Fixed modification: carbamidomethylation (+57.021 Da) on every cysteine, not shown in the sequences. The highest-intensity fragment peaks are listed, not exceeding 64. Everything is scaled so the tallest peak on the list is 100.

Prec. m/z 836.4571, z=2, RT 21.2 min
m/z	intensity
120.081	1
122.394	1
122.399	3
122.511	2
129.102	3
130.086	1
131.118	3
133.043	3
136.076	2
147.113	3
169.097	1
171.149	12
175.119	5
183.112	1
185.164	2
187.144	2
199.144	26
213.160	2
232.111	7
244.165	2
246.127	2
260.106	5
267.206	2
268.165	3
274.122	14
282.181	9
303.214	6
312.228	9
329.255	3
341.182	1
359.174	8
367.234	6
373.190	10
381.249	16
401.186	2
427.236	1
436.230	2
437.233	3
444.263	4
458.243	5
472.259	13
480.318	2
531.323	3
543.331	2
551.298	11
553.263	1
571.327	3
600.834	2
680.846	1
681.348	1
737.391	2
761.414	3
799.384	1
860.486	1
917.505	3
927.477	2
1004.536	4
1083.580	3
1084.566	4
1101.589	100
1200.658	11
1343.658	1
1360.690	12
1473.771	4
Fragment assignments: immonium C(cam) = 133.043, a2 = 171.149, y1 = 175.119, internal VI-CO = 185.164, b2 = 199.144, internal VI = 213.160, internal CV-CO = 232.111, internal IC-CO = 246.127, internal CV = 260.106, internal IC = 274.122, y2 = 303.214, b3 = 312.228, internal VPSG = 341.182, internal VIC = 373.190, a4 = 444.263, b4 = 472.259, y4 = 531.323, a5 = 543.331, y10²⁺ = 551.298, b5 = 571.327, y11²⁺ = 600.834, y12²⁺ = 680.846, y12²⁺ 13C = 681.348, y13²⁺ = 737.391, y6 = 761.414, y7 = 860.486, y8 = 917.505, y9 = 1004.536, y10-H2O = 1083.580, y10-NH3 = 1084.566, y10 = 1101.589, y11 = 1200.658, y12-NH3 = 1343.658, y12 = 1360.690, y13 = 1473.771
Top candidate: VVICVPSGVTEVEKR (confidence 99%)
PTMs: only the fixed ones
Molecular formula: C72H126N20O23S
Cleavages seen: 11 of 14
Precursor neutral mass: 1670.900 Da
Residues the ladder does not order: T10-E11, V12-E13

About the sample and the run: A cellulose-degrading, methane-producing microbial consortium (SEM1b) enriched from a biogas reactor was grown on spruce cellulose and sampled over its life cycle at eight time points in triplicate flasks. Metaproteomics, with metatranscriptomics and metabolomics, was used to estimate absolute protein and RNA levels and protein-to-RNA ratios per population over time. Sample conditions: organism: SEM1b microbial consortium (Ruminiclostridium thermocellum, Coprothermobacter proteolyticus, Methanothermobacter thermautotrophicus and others); material: cells from culture; medium: spruce cellulose medium; time: 13 h. Digestion was done with trypsin. The fragmentation method was HCD, and the measurements were made on Q Exactive.